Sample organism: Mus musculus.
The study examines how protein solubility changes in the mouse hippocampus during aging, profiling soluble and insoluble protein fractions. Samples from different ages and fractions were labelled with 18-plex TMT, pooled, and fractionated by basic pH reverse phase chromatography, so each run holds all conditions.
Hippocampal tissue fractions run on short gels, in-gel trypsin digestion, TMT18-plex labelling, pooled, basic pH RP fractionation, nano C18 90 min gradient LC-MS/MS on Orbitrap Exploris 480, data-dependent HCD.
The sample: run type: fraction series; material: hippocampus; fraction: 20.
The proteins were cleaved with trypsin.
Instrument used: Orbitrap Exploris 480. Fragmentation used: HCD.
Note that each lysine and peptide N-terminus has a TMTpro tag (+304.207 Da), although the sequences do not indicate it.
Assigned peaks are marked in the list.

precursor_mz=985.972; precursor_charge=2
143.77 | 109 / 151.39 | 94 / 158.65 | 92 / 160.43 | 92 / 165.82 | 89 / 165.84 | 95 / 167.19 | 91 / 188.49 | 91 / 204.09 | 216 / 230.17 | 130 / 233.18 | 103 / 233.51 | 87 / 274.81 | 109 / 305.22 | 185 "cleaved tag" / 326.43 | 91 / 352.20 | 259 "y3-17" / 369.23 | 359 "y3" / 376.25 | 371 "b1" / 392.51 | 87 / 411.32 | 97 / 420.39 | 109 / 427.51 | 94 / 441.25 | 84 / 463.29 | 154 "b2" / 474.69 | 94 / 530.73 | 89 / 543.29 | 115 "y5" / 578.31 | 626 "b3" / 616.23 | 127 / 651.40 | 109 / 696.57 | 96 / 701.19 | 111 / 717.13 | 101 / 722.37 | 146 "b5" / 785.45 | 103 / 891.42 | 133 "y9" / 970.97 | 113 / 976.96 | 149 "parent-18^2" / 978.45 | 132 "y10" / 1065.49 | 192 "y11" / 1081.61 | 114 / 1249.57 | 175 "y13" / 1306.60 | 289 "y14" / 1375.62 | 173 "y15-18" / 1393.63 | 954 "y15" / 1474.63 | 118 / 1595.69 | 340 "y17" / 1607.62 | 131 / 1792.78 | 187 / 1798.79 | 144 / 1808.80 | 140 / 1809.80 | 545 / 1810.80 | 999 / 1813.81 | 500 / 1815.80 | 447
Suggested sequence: ASDSGPSSSSSSSSSPPR
Est. probability: 0.99
Monoisotopic mass: 1969.9149 Da
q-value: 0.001
From protein: Drebrin (Dbn1, Q9QXS6)
Location: 330-347
Order taken from the database: P6-S7, P16-R18